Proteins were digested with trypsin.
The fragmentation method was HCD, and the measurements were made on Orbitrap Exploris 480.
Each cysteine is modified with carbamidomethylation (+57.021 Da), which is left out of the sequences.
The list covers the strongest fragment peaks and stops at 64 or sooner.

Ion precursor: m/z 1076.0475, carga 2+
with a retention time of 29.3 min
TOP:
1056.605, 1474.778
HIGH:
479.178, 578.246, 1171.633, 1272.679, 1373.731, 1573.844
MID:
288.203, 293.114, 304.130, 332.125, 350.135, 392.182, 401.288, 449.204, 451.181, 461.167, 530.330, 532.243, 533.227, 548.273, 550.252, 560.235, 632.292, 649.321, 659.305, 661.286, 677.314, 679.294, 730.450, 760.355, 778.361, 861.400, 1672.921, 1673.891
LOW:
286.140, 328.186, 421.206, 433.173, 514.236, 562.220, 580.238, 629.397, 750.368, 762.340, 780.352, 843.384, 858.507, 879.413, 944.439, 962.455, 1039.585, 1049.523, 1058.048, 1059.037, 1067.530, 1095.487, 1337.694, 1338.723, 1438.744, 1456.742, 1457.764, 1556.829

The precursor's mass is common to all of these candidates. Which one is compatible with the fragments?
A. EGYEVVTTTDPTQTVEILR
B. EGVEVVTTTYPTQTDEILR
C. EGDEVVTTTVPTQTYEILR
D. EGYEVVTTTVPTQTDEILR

A - EGYEVVTTTDPTQTVEILR.

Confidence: 99%
Matched peaks: y13 = 1474.778, y9 = 1056.605, y14 = 1573.844, y11 = 1272.679, y12 = 1373.731, b5 = 578.246, y10 = 1171.633, b4 = 479.178, b4-H2O = 461.167, b6 = 677.314, b3 = 350.135, b5-H2O = 560.235, a5 = 550.252, int YE = 293.114, y15 = 1672.921, int GYEV = 449.204, a6 = 649.321, b3-H2O = 332.125, int YEV = 392.182, y6 = 730.450, b7-H2O = 760.355, y4 = 530.330, b7 = 778.361, b6-H2O = 659.305, b8-H2O = 861.400, y2 = 288.203, y3 = 401.288, a4 = 451.181, y5 = 629.397, b8 = 879.413, b9-H2O = 962.455, y7 = 858.507, b10 = 1095.487, precursor-NH3 2+ = 1067.530, int EVV = 328.186, y14-NH3 = 1556.829, y9-NH3 = 1039.585, a7 = 750.368